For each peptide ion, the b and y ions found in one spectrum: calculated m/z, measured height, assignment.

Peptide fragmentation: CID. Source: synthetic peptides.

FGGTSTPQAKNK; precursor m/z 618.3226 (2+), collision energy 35
1. {205.097, 4} (b2)
2. {261.156, 23} (y2)
3. {262.119, 8} (b3)
4. {343.203, 4} (y6++)
5. {363.166, 12} (b4)
6. {389.251, 21} (y3)
7. {437.243, 4} (y8++)
8. {450.198, 4} (b5)
9. {460.288, 27} (y4)
10. {488.248, 15} (b10++)
11. {516.278, 50} (y10++)
12. {544.788, 48} (y11++)
13. {551.246, 8} (b6)
14. {588.346, 23} (y5)
15. {685.399, 100} (y6)
16. {776.357, 4} (b8)
17. {786.447, 40} (y7)
18. {847.394, 6} (b9)
19. {873.479, 46} (y8)
20. {974.527, 12} (y9)
21. {975.489, 27} (b10)
22. {1031.548, 6} (y10)
23. {1089.532, 12} (b11)

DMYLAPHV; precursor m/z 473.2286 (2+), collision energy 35
1. {247.075, 48} (b2)
2. {255.145, 9} (y2)
3. {350.195, 20} (y6++)
4. {352.198, 28} (y3)
5. {410.138, 54} (b3)
6. {414.689, 14} (b7++)
7. {415.715, 13} (y7++)
8. {423.235, 82} (y4)
9. {523.222, 39} (b4)
10. {536.319, 81} (y5)
11. {594.259, 18} (b5)
12. {699.382, 100} (y6)
13. {828.371, 10} (b7)

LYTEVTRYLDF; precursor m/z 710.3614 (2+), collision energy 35
1. {277.155, 11} (b2)
2. {281.113, 33} (y2)
3. {378.202, 4} (b3)
4. {394.197, 5} (y3)
5. {432.235, 2} (b7++)
6. {507.245, 4} (b4)
7. {513.766, 9} (b8++)
8. {557.261, 21} (y4)
9. {570.308, 15} (b9++)
10. {572.288, 6} (y9++)
11. {606.313, 9} (b5)
12. {627.822, 100} (b10++)
13. {653.819, 5} (y10++)
14. {814.409, 29} (y6)
15. {863.462, 37} (b7)
16. {913.478, 12} (y7)
17. {1026.526, 21} (b8)
18. {1042.520, 6} (y8)
19. {1139.609, 68} (b9)
20. {1143.568, 22} (y9)
21. {1254.636, 9} (b10)

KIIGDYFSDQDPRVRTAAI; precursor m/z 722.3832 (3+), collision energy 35
1. {442.277, 100} (y8++)
2. {527.319, 2} (b5)
3. {563.820, 11} (y10++)
4. {630.393, 2} (y6)
5. {664.849, 2} (y12++)
6. {690.382, 1} (b6)
7. {738.384, 2} (y13++)
8. {819.915, 13} (y14++)
9. {877.429, 4} (y15++)
10. {883.547, 11} (y8)
11. {905.940, 23} (y16++)
12. {962.482, 48} (y17++)
13. {1019.024, 25} (y18++)
14. {1039.510, 5} (b9)
15. {1282.595, 21} (b11)

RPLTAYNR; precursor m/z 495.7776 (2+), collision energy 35
1. {175.119, 24} (y1)
2. {254.161, 10} (b2)
3. {289.162, 2} (y2)
4. {351.700, 2} (b6++)
5. {367.245, 8} (b3)
6. {369.201, 2} (y6++)
7. {408.722, 16} (b7++)
8. {417.727, 35} (y7++)
9. {452.225, 8} (y3)
10. {468.293, 33} (b4)
11. {523.262, 12} (y4)
12. {539.330, 22} (b5)
13. {624.310, 24} (y5)
14. {702.393, 31} (b6)
15. {737.394, 10} (y6)
16. {816.436, 41} (b7)
17. {834.447, 100} (y7)

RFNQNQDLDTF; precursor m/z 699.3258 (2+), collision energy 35
1. {267.134, 9} (y2)
2. {304.177, 1} (b2)
3. {382.161, 4} (y3)
4. {418.220, 1} (b3)
5. {452.207, 1} (b7++)
6. {495.245, 2} (y4)
7. {508.749, 3} (b8++)
8. {546.278, 5} (b4)
9. {566.263, 6} (b9++)
10. {610.272, 3} (y5)
11. {616.786, 100} (b10++)
12. {660.321, 3} (b5)
13. {738.330, 1} (y6)
14. {788.380, 8} (b6)
15. {852.373, 3} (y7)
16. {903.407, 5} (b7)
17. {1016.491, 22} (b8)
18. {1131.518, 17} (b9)
19. {1232.565, 2} (b10)

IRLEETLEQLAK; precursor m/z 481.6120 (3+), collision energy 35
1. {147.113, 5} (y1)
2. {218.150, 14} (y2)
3. {256.663, 1} (b4++)
4. {270.192, 2} (b2)
5. {294.671, 5} (y5++)
6. {321.184, 5} (b5++)
7. {331.234, 5} (y3)
8. {351.213, 30} (y6++)
9. {371.708, 23} (b6++)
10. {383.277, 1} (b3)
11. {401.737, 18} (y7++)
12. {428.250, 60} (b7++)
13. {459.293, 20} (y4)
14. {466.258, 4} (y8++)
15. {492.772, 5} (b8++)
16. {512.319, 6} (b4)
17. {556.801, 13} (b9++)
18. {587.322, 1} (y10++)
19. {588.335, 100} (y5)
20. {613.343, 33} (b10++)
21. {641.362, 16} (b5)
22. {648.862, 37} (b11++)
23. {701.419, 22} (y6)
24. {742.409, 30} (b6)
25. {802.467, 4} (y7)
26. {855.493, 4} (b7)